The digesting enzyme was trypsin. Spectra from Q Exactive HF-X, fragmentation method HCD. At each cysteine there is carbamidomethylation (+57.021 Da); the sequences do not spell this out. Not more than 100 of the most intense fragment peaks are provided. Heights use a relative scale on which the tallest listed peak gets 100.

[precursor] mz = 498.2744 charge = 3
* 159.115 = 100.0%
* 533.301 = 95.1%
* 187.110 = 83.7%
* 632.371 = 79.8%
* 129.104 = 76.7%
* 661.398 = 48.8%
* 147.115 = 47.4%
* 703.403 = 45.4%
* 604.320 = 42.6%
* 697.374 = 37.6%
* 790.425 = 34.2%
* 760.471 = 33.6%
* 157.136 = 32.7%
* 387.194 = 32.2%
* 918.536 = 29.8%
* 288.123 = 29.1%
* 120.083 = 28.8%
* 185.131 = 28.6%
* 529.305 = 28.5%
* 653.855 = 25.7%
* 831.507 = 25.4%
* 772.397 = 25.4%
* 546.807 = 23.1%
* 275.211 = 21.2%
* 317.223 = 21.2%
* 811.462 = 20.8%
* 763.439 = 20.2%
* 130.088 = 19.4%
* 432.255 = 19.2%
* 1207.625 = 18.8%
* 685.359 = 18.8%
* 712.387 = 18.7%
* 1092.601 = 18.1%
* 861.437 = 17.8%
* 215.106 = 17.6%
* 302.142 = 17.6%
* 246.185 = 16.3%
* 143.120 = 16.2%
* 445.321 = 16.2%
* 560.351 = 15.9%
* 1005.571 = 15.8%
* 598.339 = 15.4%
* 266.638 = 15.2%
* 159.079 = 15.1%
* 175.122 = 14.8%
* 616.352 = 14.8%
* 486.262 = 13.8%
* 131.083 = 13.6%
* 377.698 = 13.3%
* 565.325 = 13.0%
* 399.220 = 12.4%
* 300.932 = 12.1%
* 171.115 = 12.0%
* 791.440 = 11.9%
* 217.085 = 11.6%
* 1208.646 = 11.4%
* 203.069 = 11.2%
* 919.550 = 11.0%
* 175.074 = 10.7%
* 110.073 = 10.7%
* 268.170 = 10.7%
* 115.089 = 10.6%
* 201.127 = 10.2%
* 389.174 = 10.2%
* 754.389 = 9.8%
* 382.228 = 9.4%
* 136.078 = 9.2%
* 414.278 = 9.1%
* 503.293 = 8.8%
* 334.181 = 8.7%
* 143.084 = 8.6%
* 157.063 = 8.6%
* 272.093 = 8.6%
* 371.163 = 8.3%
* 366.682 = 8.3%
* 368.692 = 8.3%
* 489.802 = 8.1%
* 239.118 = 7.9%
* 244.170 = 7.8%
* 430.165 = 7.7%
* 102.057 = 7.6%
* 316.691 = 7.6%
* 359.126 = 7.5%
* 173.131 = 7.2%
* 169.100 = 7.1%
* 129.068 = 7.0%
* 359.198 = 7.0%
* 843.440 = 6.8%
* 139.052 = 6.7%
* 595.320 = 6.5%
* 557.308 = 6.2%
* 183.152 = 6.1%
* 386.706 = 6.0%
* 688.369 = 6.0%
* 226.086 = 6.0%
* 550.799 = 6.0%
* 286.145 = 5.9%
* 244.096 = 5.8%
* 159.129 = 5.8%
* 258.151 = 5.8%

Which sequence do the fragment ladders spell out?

The uncharged mass of the precursor at m/z 498.2744 (3+) is 1491.801 Da.

y ladder, starting at 19.018 for water plus a proton, read from the C-terminus:
y1 147.115: +128.097 = K
y2 275.211: +128.096 = K
y4 445.321: +170.110 = tentatively A + V, or G + L/I, order unknown
y5 560.351: +115.030 = D
y6 661.398: +101.047 = T
y7 760.471: +99.073 = V
y8 831.507: +71.036 = A
y9 918.536: +87.029 = S
y10 1005.571: +87.035 = S
y11 1092.601: +87.030 = S
y12 1207.625: +115.024 = D
MH+ minus the last y ion: 285.18 = an unresolved gap

From these steps alone: [285.18]DSSSAVTD[170.110]KK.

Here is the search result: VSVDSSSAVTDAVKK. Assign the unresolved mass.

285.18 = VSV (calculated 285.169)
170.110 = AV (calculated 170.106)
Total: 1491.778 Da calculated, 1491.801 Da from the precursor.

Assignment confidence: 0.99
Fragment assignments: 147.115 y_1+, 275.211 y_2+, 445.321 y_4+, 560.351 y_5+, 661.398 y_6+, 760.471 y_7+, 831.507 y_8+, 918.536 y_9+, 1005.571 y_10+, 503.293 y_10++, 1092.601 y_11+, 546.807 y_11++, 1207.625 y_12+, 604.320 y_12++, 653.855 y_13++, 697.374 y_14++, 187.110 b_2+, 129.104 y_1-H2O+, 130.088 y_1-NH3+, 595.320 y_12-H2O++, 688.369 y_14-H2O++, 169.100 b_2-H2O+, 268.170 b_3-H2O+, 159.115 a_2+, 258.151 int SAV, 286.145 int DAV, 288.123 int TDA, 359.198 int SAVT, 387.194 int AVTD, 389.174 int SVDS